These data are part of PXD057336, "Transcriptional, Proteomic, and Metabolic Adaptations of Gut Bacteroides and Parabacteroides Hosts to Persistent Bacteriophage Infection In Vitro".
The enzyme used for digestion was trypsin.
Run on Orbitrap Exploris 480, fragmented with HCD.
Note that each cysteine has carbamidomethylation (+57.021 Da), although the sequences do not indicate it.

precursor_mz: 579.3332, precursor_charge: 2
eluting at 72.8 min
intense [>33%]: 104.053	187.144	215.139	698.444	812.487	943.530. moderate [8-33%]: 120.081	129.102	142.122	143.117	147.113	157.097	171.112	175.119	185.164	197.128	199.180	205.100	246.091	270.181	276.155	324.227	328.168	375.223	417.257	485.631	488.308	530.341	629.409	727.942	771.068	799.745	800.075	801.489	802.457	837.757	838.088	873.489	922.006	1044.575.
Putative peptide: LTMNPLLVEK [secure]
PTMs: none; Molecular formula: C52H92N12O15S; Precursor error: -0.6 ppm; Share of listed intensity explained: 57%; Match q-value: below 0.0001; Stretches of unproven order: P5-L6
Assigned peaks: y6 = 698.44 | y8 = 943.53 | a2 = 187.14 | y7 = 812.49 | imm. M = 104.05 | b2 = 215.14 | y9 = 1044.58 | y1-H2O = 129.10 | internal MN = 246.09 | b2-H2O = 197.13 | y3 = 375.22 | y1 = 147.11 | y4 = 488.31 | b3-H2O = 328.17 | internal PLL = 324.23 | y2 = 276.16
Further peaks fit a co-eluting peptide: VGLINSGGESHGESDLRDAVVTAVINKR (5+, m/z 579.51): b2 = 157.10 | y1 = 175.12 | b3 = 270.18 | y3 = 417.26 | y4 = 530.34 | y5 = 629.41 | y7 = 801.49